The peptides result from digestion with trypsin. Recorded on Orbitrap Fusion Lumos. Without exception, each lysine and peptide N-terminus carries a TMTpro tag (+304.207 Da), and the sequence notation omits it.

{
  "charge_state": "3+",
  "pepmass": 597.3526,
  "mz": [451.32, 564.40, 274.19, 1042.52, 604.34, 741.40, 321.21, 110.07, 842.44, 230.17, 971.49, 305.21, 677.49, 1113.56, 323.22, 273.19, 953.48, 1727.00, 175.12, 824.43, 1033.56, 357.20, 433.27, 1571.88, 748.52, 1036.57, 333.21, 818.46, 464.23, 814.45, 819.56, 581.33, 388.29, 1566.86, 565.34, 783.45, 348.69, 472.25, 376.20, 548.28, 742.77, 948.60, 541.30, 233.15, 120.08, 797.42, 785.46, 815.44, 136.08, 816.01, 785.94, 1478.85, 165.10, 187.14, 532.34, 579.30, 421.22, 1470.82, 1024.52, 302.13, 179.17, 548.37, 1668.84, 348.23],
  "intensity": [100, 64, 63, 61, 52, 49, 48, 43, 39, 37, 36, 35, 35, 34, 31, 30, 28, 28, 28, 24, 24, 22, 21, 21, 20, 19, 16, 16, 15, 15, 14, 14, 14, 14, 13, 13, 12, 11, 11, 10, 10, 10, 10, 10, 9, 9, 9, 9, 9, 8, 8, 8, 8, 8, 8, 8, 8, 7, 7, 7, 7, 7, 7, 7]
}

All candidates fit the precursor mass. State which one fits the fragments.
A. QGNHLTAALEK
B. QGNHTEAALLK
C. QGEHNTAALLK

B (QGNHTEAALLK). Matches (b and y ions) = 4 for A, 13 for B and 9 for C.

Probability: 0.99
Annotation:
- immonium H, 110.07
- y2-NH3 2+, 274.19
- internal TEA, 302.13
- whole tag, 305.21
- b1, 433.27
- y1, 451.32
- b8-H2O 2+, 548.28
- y2, 564.40
- b3, 604.34
- y3, 677.49
- b4, 741.40
- y4, 748.52
- a5, 814.45
- y5, 819.56
- b5-H2O, 824.43
- b5, 842.44
- y6, 948.60
- b6-H2O, 953.48
- b6, 971.49
- b7-H2O, 1024.52
- b7, 1042.52
- b8, 1113.56